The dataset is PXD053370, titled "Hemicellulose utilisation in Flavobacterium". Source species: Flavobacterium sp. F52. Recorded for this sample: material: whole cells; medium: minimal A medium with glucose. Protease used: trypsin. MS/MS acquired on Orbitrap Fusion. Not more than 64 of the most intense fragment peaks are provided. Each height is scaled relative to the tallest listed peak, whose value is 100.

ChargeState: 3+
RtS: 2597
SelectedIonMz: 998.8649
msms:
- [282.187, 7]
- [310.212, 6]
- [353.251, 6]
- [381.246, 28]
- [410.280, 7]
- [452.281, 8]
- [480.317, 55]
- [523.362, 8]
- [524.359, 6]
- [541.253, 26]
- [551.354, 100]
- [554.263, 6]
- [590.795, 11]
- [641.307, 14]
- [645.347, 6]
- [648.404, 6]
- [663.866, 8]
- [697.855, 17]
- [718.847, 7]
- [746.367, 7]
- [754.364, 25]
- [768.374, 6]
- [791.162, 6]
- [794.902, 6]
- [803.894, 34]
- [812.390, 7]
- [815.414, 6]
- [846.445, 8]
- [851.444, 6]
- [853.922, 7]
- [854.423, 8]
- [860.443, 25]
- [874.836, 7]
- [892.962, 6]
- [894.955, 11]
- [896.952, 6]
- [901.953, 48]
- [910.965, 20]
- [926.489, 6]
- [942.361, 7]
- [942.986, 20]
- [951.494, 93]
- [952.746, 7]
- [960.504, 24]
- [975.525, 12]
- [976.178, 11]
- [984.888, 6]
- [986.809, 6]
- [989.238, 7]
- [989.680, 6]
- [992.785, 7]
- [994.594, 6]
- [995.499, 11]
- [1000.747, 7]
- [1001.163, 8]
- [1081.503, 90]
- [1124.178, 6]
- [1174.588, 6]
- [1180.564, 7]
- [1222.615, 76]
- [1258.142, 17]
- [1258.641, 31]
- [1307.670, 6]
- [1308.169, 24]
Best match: APLVVAPPTYNIVDELKAEGDWEVLQK
ID confidence: low, 60%
Next best: none of these (low, 40%)
Observed mass: 2993.573 Da
Ion assignments: y10 = 1174.588, y21^2 = 1222.615, y22^2 +A = 1258.142, y23^2 +V = 1307.670, b3 +APL = 282.187, b4 +V = 381.246, b5 +V = 480.317, b6 +A = 551.354, b7 +P = 648.404, a6 = 523.362, int. PLV = 310.212, y22^2 13C = 1258.641